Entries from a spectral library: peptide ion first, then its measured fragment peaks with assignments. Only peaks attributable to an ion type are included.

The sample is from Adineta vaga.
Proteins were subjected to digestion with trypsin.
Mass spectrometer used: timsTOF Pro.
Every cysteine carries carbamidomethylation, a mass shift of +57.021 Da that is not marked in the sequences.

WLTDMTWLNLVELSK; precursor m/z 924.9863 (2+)
1848.963 = 999 [prec]
802.469 = 444 [y7]
1101.632 = 396 [y9]
915.554 = 390 [y8]
1202.682 = 337 [y10]
272.177 = 273 [a2]
476.274 = 222 [y4]
516.247 = 218 [b4]
300.171 = 202 [b2]
647.288 = 197 [b5]
1549.797 = 192 [y13]
575.344 = 190 [y5]
748.334 = 185 [b6]
730.325 = 170 [b6-H2O]
1448.745 = 130 [y12]
1333.724 = 120 [y11]
401.220 = 115 [b3]
688.424 = 102 [y6]
916.401 = 100 [b7-H2O]
1662.884 = 85 [y14]
934.414 = 78 [b7]
619.297 = 72 [a5]
1644.879 = 69 [y14-H2O]
1531.778 = 68 [y13-H2O]
1047.499 = 66 [b8]
534.202 = 64 [int(DMTW)]
720.343 = 63 [a6]
348.125 = 60 [int(TDM)]
629.277 = 57 [b5-H2O]
234.146 = 57 [y2]
347.232 = 49 [y3]
498.240 = 44 [b4-H2O]
906.415 = 42 [a7]
1161.545 = 41 [b9]
775.404 = 41 [y13++]
1184.674 = 28 [y10-H2O]
330.165 = 28 [int(LTD)]
Confidence in the match: firm

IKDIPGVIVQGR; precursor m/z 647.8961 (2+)
825.494 = 999 [y8]
357.215 = 168 [b3]
1053.605 = 165 [y10]
1181.702 = 106 [y11]
938.576 = 89 [y9]
470.298 = 89 [b4]
728.440 = 77 [y7]
442.302 = 65 [a4]
469.791 = 28 [y9++]
572.353 = 26 [y5]
329.221 = 18 [a3]
454.266 = 18 [int(KDIP)]
836.524 = 14 [b8]
671.420 = 14 [y6]
459.270 = 13 [y4]
242.186 = 13 [b2]
270.181 = 13 [int(GVI)]
723.447 = 12 [b7]
808.482 = 11 [y8-NH3]
582.841 = 11 [y11-NH3++]
413.257 = 11 [y8++]
Confidence in the match: firm